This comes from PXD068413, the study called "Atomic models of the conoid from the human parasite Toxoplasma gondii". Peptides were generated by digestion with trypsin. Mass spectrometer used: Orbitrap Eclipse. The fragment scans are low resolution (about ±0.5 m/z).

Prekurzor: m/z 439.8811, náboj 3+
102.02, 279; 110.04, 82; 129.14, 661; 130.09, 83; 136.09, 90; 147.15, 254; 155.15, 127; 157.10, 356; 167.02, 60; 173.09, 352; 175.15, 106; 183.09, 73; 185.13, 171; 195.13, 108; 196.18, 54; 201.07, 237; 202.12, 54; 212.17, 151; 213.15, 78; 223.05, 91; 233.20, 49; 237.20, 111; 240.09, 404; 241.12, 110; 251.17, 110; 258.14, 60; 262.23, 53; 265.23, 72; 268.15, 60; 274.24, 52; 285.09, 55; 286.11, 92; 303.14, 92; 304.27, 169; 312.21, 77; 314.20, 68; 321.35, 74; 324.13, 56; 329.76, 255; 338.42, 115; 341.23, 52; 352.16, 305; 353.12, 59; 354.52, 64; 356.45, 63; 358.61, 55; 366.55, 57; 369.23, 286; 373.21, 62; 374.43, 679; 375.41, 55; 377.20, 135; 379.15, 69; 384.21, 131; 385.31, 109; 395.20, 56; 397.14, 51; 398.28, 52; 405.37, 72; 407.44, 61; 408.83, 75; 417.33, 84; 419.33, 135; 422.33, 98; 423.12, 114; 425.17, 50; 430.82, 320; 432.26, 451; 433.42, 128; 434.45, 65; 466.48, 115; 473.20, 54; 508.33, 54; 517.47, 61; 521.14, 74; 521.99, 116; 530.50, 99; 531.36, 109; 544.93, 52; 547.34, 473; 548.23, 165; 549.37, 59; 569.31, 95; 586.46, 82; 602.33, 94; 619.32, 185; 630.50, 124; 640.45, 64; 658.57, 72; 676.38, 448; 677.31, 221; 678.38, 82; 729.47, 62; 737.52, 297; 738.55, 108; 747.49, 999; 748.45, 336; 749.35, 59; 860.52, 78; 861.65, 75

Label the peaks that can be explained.
129.14 = y1-H2O, 147.15 = y1, 258.14 = b2, 303.14 = y2, 369.23 = b3-H2O, 374.43 = y6^2, 377.20 = b7-H2O^2, 430.82 = y7^2, 432.26 = y3, 433.42 = y3 isotope, 466.48 = y8^2, 508.33 = b9^2, 547.34 = y4, 548.23 = y4 isotope, 586.46 = b10^2, 676.38 = y5, 677.31 = y5 isotope, 747.49 = y6, 748.45 = y6 isotope, 860.52 = y7

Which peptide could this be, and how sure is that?
EQEAIAEDERK
Conf.: very high, 99%
Lower-ranked matches: n/a